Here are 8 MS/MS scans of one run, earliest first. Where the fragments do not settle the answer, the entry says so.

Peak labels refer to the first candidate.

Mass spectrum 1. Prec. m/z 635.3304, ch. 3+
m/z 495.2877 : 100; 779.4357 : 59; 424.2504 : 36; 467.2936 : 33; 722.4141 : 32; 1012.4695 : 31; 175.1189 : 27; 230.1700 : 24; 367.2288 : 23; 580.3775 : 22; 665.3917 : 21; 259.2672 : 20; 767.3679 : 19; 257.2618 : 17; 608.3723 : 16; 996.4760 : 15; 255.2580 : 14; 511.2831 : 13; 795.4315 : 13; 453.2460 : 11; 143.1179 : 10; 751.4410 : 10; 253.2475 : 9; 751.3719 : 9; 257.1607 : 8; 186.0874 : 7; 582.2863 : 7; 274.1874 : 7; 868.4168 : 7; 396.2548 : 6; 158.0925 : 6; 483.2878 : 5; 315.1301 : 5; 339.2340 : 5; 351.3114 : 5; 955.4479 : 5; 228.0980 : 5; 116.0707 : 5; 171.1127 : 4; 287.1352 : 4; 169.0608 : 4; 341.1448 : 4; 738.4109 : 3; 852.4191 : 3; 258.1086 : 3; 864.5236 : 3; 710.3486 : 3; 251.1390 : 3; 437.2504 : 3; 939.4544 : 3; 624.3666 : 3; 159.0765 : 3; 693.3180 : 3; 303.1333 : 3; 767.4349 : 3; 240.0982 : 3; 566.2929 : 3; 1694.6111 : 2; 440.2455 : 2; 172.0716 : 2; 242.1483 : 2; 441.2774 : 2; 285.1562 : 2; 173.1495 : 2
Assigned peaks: no ion series assigned
Peptide call: no confident match

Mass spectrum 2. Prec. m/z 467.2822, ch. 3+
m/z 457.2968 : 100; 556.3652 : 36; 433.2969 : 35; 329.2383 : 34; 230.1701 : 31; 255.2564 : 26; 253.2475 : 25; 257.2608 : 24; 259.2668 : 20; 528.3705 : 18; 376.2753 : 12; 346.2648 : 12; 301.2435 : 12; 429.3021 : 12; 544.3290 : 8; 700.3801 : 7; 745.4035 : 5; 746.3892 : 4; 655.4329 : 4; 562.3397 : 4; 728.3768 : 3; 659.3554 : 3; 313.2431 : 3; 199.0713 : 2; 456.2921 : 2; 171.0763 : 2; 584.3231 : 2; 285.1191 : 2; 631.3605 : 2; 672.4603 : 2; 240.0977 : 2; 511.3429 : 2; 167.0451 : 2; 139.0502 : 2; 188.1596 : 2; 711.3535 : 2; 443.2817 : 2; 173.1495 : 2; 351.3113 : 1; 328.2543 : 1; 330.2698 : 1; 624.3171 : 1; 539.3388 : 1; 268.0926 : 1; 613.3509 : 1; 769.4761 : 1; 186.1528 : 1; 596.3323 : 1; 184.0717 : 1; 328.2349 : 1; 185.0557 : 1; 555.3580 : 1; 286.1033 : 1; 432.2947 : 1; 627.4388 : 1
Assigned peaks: 376.2753 (y1 +K[TMT6plex]); 433.2969 (y2 +G); 562.3397 (y3 +E); 631.3605 (y4 +S[Dehydrated]); 745.4035 (y5 +N); 329.2383 (b1 +[TMT6plex]-V); 457.2968 (b2 +Q); 556.3652 (b3 +V); 655.4329 (b4 +V); 769.4761 (b5 +N); 544.3290 (y3-H2O); 613.3509 (y4-H2O); 728.3768 (y5-NH3); 539.3388 (b3-NH3); 301.2435 (a1); 429.3021 (a2); 528.3705 (a3); 627.4388 (a4); 171.0763 (internal S[Dehydrated]E-CO); 184.0717 (internal NS[Dehydrated]); 199.0713 (internal S[Dehydrated]E); 230.1701 (whole tag)
Peptide call: [TMT6plex]-VQVVNS[Dehydrated]EGK[TMT6plex]
Chance of being right: 85%
Next best: none
Taxon: Pisum sativum

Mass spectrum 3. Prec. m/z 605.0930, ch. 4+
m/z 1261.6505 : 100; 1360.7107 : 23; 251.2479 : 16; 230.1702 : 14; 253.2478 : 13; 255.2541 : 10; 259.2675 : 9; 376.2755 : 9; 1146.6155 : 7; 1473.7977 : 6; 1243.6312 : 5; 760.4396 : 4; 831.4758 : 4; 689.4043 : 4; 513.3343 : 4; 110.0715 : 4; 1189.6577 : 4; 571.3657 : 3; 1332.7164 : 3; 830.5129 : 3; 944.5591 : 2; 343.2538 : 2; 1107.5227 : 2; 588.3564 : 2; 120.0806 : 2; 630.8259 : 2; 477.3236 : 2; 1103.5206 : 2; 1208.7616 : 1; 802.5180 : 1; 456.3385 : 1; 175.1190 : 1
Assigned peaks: 376.2755 (y1 +K[TMT6plex]); 477.3236 (y2 +T); 689.4043 (y4 +T[Dehydrated]E); 760.4396 (y5 +A); 831.4758 (y6 +A); 830.5129 (b3 +[TMT6plex]-K[TMT6plex]NE); 944.5591 (b5 +GG); 1146.6155 (b7 +SD); 1261.6505 (b8 +D); 1360.7107 (b9 +V); 1473.7977 (b10 +I); 588.3564 (y3-H2O); 1243.6312 (b8-H2O); 802.5180 (a3); 1332.7164 (a9); 230.1702 (whole tag)
Peptide call: [TMT6plex]-K[TMT6plex]NEGGSDDVIIAAT[Dehydrated]ETK[TMT6plex]
Chance of being right: 45%
Next best: [TMT6plex]-K[TMT6plex]NEGGSDDVIIAATE[Dehydrated]TK[TMT6plex], 40%
Same sequence; the site is what is uncertain.
Taxon: Pisum sativum

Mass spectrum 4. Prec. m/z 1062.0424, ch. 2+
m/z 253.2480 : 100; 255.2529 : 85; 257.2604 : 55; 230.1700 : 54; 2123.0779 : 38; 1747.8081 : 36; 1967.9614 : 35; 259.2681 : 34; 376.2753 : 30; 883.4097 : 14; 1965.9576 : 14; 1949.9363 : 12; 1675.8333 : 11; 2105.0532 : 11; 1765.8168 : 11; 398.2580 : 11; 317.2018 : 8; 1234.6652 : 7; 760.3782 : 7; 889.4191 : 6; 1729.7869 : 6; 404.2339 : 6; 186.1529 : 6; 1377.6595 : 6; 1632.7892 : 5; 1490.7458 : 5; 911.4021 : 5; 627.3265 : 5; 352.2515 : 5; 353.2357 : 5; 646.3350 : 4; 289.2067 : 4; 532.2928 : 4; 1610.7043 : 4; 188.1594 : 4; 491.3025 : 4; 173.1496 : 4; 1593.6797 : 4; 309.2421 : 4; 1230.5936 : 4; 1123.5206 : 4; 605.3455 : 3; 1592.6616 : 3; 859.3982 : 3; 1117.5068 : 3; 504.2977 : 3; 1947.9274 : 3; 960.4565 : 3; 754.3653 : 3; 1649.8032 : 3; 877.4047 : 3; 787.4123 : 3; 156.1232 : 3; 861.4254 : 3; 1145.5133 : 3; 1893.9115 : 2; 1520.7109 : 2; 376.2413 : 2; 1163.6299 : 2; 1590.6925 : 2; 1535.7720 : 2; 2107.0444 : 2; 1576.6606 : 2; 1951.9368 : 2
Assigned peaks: no ion series assigned
Peptide call: unassigned

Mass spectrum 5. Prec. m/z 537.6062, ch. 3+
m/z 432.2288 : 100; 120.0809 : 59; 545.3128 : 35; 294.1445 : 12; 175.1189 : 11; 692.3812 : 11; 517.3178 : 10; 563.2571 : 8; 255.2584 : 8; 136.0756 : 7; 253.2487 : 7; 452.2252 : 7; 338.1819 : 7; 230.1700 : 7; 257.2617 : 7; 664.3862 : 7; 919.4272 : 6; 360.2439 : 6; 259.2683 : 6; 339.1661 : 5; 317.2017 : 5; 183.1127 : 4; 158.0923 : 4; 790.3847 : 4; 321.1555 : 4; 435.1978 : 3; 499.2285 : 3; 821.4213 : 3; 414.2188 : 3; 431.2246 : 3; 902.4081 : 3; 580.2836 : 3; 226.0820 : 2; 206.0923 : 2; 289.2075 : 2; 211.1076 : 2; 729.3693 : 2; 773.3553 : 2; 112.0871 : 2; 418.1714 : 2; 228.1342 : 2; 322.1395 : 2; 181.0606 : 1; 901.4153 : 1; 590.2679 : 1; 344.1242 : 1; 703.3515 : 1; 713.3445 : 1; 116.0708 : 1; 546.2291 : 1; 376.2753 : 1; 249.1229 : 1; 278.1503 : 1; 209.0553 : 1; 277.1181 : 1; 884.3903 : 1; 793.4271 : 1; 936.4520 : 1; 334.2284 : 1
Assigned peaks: 175.1189 (y1 +R); 338.1819 (y2 +Y); 452.2252 (y3 +N); 580.2836 (y4 +Q); 790.3847 (y6 +N[Ammonia-loss]L); 919.4272 (y7 +E); 317.2017 (b1 +[TMT6plex]-S); 432.2288 (b2 +D); 545.3128 (b3 +L); 692.3812 (b4 +F); 821.4213 (b5 +E); 158.0923 (y1-NH3); 321.1555 (y2-NH3); 435.1978 (y3-NH3); 563.2571 (y4-NH3); 773.3553 (y6-NH3); 902.4081 (y7-NH3); 414.2188 (b2-H2O); 901.4153 (b6-NH3); 289.2075 (a1); 517.3178 (a3); 664.3862 (a4); 793.4271 (a5); 183.1127 (internal N[Ammonia-loss]L-CO); 211.1076 (internal N[Ammonia-loss]L); 249.1229 (internal FE-CO); 277.1181 (internal FE); 339.1661 (internal N[Ammonia-loss]LQ); 112.0871 (Imm-R-NH3); 120.0809 (Imm-F); 136.0756 (Imm-Y); 230.1700 (whole tag)
Peptide call: [TMT6plex]-SDLFEN[Ammonia-loss]LQNYR
Chance of being right: 30%
Next best: [TMT6plex]-SDLFENLQN[Ammonia-loss]YR, 25%; [TMT6plex]-SDLFENLQ[Ammonia-loss]NYR, 20%
Same sequence; the site is what is uncertain.

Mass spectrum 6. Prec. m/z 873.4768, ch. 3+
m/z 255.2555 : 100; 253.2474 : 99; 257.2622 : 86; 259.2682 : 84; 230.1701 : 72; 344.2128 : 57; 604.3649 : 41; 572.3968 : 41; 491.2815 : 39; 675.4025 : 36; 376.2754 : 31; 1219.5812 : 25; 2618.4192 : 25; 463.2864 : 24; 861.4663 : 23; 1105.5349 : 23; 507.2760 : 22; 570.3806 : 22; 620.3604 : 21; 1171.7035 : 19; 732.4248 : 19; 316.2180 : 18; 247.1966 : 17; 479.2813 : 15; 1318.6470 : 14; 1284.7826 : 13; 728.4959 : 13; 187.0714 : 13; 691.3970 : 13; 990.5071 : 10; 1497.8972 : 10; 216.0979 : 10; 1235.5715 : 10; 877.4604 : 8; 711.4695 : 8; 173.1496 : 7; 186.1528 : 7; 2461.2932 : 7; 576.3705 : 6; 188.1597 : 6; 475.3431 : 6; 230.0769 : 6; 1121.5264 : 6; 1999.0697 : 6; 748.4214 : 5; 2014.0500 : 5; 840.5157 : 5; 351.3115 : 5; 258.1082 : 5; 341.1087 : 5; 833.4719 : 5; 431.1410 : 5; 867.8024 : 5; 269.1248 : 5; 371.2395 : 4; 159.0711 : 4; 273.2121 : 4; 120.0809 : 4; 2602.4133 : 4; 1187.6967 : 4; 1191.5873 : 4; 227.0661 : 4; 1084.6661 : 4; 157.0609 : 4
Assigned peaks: no ion series assigned
Peptide call: none found

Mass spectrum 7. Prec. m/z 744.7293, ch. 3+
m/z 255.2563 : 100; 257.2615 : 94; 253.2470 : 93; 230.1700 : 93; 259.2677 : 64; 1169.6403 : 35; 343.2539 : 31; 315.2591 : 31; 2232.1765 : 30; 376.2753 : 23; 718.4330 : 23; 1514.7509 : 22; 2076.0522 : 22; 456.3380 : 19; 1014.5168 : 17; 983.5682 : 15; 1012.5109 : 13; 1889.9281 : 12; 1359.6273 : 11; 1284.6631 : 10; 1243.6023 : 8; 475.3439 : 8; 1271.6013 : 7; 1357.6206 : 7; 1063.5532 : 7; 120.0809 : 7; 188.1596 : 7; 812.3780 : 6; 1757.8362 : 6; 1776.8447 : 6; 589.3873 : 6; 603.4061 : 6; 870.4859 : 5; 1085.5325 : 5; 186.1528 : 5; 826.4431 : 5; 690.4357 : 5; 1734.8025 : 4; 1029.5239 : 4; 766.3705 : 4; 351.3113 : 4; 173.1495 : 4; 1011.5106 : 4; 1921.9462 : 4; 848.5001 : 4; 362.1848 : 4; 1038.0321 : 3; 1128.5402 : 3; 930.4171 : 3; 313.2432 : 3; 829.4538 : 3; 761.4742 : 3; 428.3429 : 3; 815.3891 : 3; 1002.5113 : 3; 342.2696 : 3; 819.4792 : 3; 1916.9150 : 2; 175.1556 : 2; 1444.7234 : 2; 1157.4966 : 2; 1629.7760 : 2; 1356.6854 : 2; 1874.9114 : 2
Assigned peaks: 376.2753 (y1 +K[TMT6plex]); 475.3439 (y2 +V); 589.3873 (y3 +N); 690.4357 (y4 +T); 761.4742 (y5 +A); 848.5001 (y6 +S); 1284.6631 (y10); 1514.7509 (y12 +TE); 1629.7760 (y13 +D); 815.3891 (y13²⁺); 1776.8447 (y14 +F); 1889.9281 (y15 +L); 343.2539 (b1 +[TMT6plex]-I); 456.3380 (b2 +L); 603.4061 (b3 +F); 718.4330 (b4 +D); 819.4792 (b5 +T); 1085.5325 (b7 +ED[Cation:Na]); 1271.6013 (b9 +GE); 1757.8362 (b14); 315.2591 (a1); 428.3429 (a2); 1243.6023 (a9); 2232.1765 (precursor); 120.0809 (Imm-F); 230.1700 (whole tag)
Peptide call: [TMT6plex]-ILFDTEDGEISATNVK[TMT6plex] with a sodium ion in place of a proton (+21.982 Da); the site is not settled
Chance of being right: 90%
Next best: none
Taxon: Pisum sativum

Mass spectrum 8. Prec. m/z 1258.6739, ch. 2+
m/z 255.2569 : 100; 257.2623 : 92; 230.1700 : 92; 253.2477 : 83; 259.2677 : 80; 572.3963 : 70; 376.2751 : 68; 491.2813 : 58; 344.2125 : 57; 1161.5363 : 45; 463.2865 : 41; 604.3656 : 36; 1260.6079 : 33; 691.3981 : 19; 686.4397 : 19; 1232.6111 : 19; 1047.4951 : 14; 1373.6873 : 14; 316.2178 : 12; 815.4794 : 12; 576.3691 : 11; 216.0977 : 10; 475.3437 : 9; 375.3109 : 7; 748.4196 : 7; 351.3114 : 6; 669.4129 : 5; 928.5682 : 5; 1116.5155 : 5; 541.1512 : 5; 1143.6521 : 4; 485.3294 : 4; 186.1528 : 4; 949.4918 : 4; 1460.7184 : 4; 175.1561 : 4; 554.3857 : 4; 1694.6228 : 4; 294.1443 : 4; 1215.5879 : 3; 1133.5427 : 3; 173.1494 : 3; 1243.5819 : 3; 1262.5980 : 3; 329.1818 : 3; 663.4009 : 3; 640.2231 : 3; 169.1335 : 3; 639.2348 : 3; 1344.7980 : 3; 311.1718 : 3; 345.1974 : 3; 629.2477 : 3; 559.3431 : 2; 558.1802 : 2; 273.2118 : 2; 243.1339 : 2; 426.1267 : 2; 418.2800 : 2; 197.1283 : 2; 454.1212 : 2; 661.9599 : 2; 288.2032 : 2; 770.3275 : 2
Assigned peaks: 376.2751 (y1 +K[TMT6plex]); 475.3437 (y2 +V); 572.3963 (y3 +P); 686.4397 (y4 +N); 815.4794 (y5 +E); 928.5682 (y6 +I); 1143.6521 (y8 +SQ); 344.2125 (b1 +[TMT6plex]-N); 491.2813 (b2 +F); 604.3656 (b3 +L); 691.3981 (b4 +S); 748.4196 (b5 +G); 1047.4951 (b8 +SDD[Dehydrated]); 1161.5363 (b9 +N); 1260.6079 (b10 +V); 1373.6873 (b11 +I); 1460.7184 (b12 +S); 554.3857 (y3-H2O); 669.4129 (y4-NH3); 1243.5819 (b10-NH3); 316.2178 (a1); 463.2865 (a2); 576.3691 (a3); 663.4009 (a4); 1133.5427 (a9); 1232.6111 (a10); 169.1335 (internal PV-CO); 197.1283 (internal PV); 216.0977 (internal SQ); 243.1339 (internal IE); 311.1718 (internal NPV); 329.1818 (internal ISQ); 230.1700 (whole tag)
Peptide call: [TMT6plex]-NFLSGSDD[Dehydrated]NVISQIENPVK[TMT6plex]
Chance of being right: 35%
Next best: [TMT6plex]-NFLSGSD[Dehydrated]DNVISQIENPVK[TMT6plex], 35%; [TMT6plex]-NFLSGS[Dehydrated]DDNVISQIENPVK[TMT6plex], 20%
Same sequence; the site is what is uncertain.

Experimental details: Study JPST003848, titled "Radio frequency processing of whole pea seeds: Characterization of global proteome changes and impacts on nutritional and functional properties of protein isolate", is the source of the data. Taxon: Lathyrus oleraceus subsp. oleraceus. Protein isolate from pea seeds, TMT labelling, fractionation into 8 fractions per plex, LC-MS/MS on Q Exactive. The sample: material: seed protein isolate. The enzyme used for digestion was trypsin. Which instrument? Q Exactive.